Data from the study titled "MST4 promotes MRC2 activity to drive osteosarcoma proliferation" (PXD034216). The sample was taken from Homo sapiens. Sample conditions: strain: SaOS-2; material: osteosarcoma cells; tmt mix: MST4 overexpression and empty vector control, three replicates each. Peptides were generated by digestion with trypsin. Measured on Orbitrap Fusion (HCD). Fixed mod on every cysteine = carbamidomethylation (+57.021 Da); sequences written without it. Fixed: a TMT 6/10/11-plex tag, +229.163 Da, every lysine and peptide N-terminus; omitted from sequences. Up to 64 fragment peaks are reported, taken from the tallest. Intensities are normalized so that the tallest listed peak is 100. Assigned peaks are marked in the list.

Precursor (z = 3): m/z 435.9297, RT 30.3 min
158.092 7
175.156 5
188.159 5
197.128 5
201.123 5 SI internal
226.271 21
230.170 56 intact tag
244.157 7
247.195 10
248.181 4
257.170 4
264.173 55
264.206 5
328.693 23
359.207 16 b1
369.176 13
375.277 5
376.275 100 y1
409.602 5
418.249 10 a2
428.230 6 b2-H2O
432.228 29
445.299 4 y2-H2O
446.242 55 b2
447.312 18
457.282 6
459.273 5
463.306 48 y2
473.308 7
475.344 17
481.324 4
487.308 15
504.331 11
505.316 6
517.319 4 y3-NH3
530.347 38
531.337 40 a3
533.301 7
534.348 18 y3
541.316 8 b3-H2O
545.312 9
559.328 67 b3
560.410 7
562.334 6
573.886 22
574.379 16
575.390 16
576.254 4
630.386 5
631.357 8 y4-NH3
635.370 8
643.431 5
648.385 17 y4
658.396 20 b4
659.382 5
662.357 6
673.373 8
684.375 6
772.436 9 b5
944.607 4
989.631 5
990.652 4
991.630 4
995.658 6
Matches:
  ESIVNASK - 0.99
Formula: C51[13C]8H102N12[15N]2O18
Calculated mass: 1304.7706 Da
Share of listed intensity explained: 50%
Protein match: Copine-8 (CPNE8, Q86YQ8)
Species: Homo sapiens
Measured neutral mass: 1304.767 Da
Residues the ladder does not order: none